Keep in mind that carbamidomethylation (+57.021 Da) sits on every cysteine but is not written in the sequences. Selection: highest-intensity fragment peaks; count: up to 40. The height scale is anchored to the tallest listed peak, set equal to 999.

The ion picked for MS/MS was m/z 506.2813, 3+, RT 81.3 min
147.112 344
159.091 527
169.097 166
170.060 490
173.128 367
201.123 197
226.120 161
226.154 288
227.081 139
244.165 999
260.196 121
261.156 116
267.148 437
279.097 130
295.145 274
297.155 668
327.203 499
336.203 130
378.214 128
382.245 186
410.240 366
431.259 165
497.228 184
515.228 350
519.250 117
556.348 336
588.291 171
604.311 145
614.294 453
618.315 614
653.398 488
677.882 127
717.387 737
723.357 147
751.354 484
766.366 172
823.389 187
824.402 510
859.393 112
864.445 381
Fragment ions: y1 (147.11), int PAG (226.12), y2-H2O (226.15), y2 (244.17), b2 (279.10), int PAGA (297.16), y7^2 (327.20), int VHV (336.20), int PAGAI (410.24), b4 (515.23), y6 (556.35), b5 (614.29), y7 (653.40), a6 (723.36), b6 (751.35), b7 (864.45)
ID: YDVHVHLPAGAIPK - 99%
Formula: C71H109N19O18 | Mass error: +1.5 ppm | Bonds covered: 8 of 13 | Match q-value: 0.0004 | Source protein: Lon protease 2 (lon2, Q6MGP8) | Protein positions: 667-680 | Organism: Bdellovibrio bacteriovorus

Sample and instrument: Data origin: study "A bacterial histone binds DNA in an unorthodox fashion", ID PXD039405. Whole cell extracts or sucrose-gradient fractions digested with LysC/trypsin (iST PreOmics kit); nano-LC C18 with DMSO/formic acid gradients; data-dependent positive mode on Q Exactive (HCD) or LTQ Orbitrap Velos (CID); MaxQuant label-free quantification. Recorded for this sample: organism: Bdellovibrio bacteriovorus; material: cells; extract: whole cell extract; method: Q Exactive, HCD, 120 min gradient. Enzyme: trypsin. Fragmentation was done with HCD.